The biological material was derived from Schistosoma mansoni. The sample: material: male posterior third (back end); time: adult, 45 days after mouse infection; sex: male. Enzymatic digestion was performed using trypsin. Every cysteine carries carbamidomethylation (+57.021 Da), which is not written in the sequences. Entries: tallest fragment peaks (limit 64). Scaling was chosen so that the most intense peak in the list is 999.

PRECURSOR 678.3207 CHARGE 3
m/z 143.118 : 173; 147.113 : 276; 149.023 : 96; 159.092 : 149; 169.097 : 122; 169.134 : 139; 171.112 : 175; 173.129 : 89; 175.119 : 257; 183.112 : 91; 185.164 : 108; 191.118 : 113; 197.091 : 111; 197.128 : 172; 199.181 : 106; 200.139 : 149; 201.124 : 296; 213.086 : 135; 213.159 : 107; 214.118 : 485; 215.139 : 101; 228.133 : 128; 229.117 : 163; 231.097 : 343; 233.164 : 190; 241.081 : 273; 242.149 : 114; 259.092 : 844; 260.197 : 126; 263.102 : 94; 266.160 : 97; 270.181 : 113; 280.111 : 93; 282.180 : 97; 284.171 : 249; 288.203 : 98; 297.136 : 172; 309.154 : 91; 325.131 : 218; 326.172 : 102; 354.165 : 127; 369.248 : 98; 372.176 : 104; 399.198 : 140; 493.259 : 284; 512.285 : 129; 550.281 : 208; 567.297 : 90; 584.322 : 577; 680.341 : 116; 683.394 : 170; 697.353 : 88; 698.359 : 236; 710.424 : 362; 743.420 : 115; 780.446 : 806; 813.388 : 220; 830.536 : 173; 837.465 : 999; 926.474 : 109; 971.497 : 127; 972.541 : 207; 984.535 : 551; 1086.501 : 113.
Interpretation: VNIAFDGTECLDWIDHK
Confidence: confident, 99%
Molecular formula: C90H133N23O29S | Share of listed intensity explained: 18% | Bonds covered: 9 of 16 | Source protein: Hepatopoietin-A (A0A3Q0KP79) | Residues: 62-78
What each peak is:
m/z 143.118 : 173 <n/a>; 147.113 : 276 <y1>; 149.023 : 96 <n/a>; 159.092 : 149 <W immonium>; 169.097 : 122 <n/a>; 169.134 : 139 <n/a>; 171.112 : 175 <n/a>; 173.129 : 89 <n/a>; 175.119 : 257 <n/a>; 183.112 : 91 <n/a>; 185.164 : 108 <n/a>; 191.118 : 113 <n/a>; 197.091 : 111 <b2-NH3>; 197.128 : 172 <n/a>; 199.181 : 106 <n/a>; 200.139 : 149 <n/a>; 201.124 : 296 <n/a>; 213.086 : 135 <n/a>; 213.159 : 107 <n/a>; 214.118 : 485 <b2>; 215.139 : 101 <n/a>; 228.133 : 128 <n/a>; 229.117 : 163 <n/a>; 231.097 : 343 <n/a>; 233.164 : 190 <n/a>; 241.081 : 273 <n/a>; 242.149 : 114 <n/a>; 259.092 : 844 <n/a>; 260.197 : 126 <n/a>; 263.102 : 94 <n/a>; 266.160 : 97 <y2-H2O>; 270.181 : 113 <n/a>; 280.111 : 93 <n/a>; 282.180 : 97 <n/a>; 284.171 : 249 <y2>; 288.203 : 98 <n/a>; 297.136 : 172 <n/a>; 309.154 : 91 <n/a>; 325.131 : 218 <n/a>; 326.172 : 102 <n/a>; 354.165 : 127 <n/a>; 369.248 : 98 <n/a>; 372.176 : 104 <n/a>; 399.198 : 140 <y3>; 493.259 : 284 <n/a>; 512.285 : 129 <y4>; 550.281 : 208 <n/a>; 567.297 : 90 <n/a>; 584.322 : 577 <n/a>; 680.341 : 116 <n/a>; 683.394 : 170 <n/a>; 697.353 : 88 <n/a>; 698.359 : 236 <y5>; 710.424 : 362 <n/a>; 743.420 : 115 <n/a>; 780.446 : 806 <n/a>; 813.388 : 220 <y6>; 830.536 : 173 <n/a>; 837.465 : 999 <n/a>; 926.474 : 109 <y7>; 971.497 : 127 <n/a>; 972.541 : 207 <n/a>; 984.535 : 551 <n/a>; 1086.501 : 113 <y8>.